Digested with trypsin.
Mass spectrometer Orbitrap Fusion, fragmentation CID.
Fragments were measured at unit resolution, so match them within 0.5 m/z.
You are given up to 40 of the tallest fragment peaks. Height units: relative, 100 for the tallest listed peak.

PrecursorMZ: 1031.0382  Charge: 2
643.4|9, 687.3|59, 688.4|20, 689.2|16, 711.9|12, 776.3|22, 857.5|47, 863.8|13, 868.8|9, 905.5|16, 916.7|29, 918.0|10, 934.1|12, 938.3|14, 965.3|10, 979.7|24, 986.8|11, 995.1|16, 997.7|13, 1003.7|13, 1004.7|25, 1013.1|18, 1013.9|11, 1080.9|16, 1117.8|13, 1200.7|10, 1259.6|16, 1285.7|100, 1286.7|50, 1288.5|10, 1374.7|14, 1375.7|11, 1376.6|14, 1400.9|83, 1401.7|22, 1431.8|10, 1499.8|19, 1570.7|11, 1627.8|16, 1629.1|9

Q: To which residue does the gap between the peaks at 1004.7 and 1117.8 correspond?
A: The spacing of 113.1 matches leucine or isoleucine (L/I), whose residue mass is 113.1.

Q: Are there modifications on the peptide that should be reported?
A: Yes. Modification list: oxidation on M12.

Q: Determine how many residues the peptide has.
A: Peptide length = 21 residues.

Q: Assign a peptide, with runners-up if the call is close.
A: AYANAAVDPAIM[Oxidation]GIGPVSATR, 99%

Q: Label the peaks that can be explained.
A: 687.3 y7, 857.5 y9, 1004.7 y10, 1117.8 y11, 1285.7 y13, 1400.9 y14, 1499.8 y15, 1570.7 y16, 776.3 b8, 1374.7 b14, 1431.8 b15, 1627.8 b17, 643.4 b7-H2O, 688.4 y7+i, 1286.7 y13+i, 1375.7 b14+i, 1401.7 y14+i

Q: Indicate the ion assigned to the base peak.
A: Ion y13 is the peak at m/z 1285.7: the last 13 residues (PAIMGIGPVSATR), charge 1+.